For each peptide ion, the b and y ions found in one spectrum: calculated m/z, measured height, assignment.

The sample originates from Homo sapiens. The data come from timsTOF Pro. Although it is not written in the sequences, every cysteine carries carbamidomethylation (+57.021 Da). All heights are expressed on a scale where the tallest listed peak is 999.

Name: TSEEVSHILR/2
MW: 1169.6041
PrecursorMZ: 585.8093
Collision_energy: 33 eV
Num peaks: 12
288.203 432 y2
318.130 275 b3
401.287 448 y3
447.172 436 b4
538.346 247 y4
546.241 510 b5
625.378 555 y5
633.273 481 b6
724.446 999 y6
853.489 501 y7
982.532 234 y8
1069.564 321 y9

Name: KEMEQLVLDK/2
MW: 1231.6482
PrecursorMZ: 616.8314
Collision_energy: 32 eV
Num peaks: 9
375.224 893 y3
587.376 530 y5
715.435 769 y6
759.371 274 b6
844.477 663 y7
858.439 442 b7
971.523 840 b8
1086.550 557 b9
1104.561 999 y9

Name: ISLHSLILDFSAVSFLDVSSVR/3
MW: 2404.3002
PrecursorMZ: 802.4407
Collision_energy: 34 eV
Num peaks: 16
448.251 512 y4
538.298 411 b5
547.320 999 y5
554.803 619 y10++
570.327 426 b10++
651.382 320 b6
662.347 624 y6
742.411 599 b14++
764.466 340 b7
775.431 259 y7
877.551 289 b8
922.499 390 y8
992.578 325 b9
1009.531 664 y9
1108.600 157 y10
1139.646 690 b10

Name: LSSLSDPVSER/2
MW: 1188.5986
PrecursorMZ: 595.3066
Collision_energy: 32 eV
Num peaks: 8
391.194 618 y3
488.271 211 b5
587.315 999 y5
603.298 248 b6
702.342 196 y6
789.374 598 y7
989.490 359 y9
1076.522 393 y10

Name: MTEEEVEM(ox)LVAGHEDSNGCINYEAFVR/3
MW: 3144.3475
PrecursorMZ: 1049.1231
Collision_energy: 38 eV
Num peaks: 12
311.171 723 y5++
491.181 386 b4
621.336 496 y5
784.399 606 y6
848.334 593 b7
898.442 358 y7
934.405 785 y16++
1149.518 999 y20++
1171.556 324 y9
1207.522 358 b10
1214.039 448 y21++
1228.578 220 y10

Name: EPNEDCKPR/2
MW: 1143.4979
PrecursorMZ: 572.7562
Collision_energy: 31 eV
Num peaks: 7
272.172 958 y2
400.267 999 y3
560.297 794 y4
585.215 614 b5
675.324 761 y5
804.367 164 y6
918.410 295 y7

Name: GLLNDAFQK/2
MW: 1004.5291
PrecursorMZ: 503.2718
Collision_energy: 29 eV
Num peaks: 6
422.240 538 y3
493.277 343 y4
584.304 187 b6
608.304 365 y5
722.347 999 y6
835.431 335 y7

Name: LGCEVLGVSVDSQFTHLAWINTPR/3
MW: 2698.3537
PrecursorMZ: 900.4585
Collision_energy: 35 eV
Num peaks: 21
460.186 517 b4
559.254 635 b5
672.339 999 b6
729.360 561 b7
785.910 384 y13++
786.426 325 y6
828.428 261 b8
843.423 704 y14++
857.463 541 y7
915.460 335 b9
936.474 448 y16++
957.475 655 b18++
970.547 325 y8
986.008 344 y17++
1014.518 758 y18++
1014.529 521 b10
1071.061 280 y19++
1120.595 537 y20++
1185.116 266 y21++
1265.131 433 y22++
1355.722 433 y11

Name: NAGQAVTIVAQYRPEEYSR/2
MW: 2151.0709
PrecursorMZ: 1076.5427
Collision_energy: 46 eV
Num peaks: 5
371.167 999 b4
442.204 626 b5
554.257 770 y4
780.352 518 y6
1397.681 277 y11

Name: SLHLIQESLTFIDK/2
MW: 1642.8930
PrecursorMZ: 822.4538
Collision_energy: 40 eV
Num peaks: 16
262.140 409 y2
338.182 267 b3
375.224 312 y3
451.266 526 b4
522.292 289 y4
564.350 368 b5
623.340 131 y5
692.409 627 b6
821.452 207 b7
823.456 999 y7
908.484 372 b8
952.499 285 y8
1080.557 158 y9
1122.615 338 b10
1193.641 176 y10
1306.725 131 y11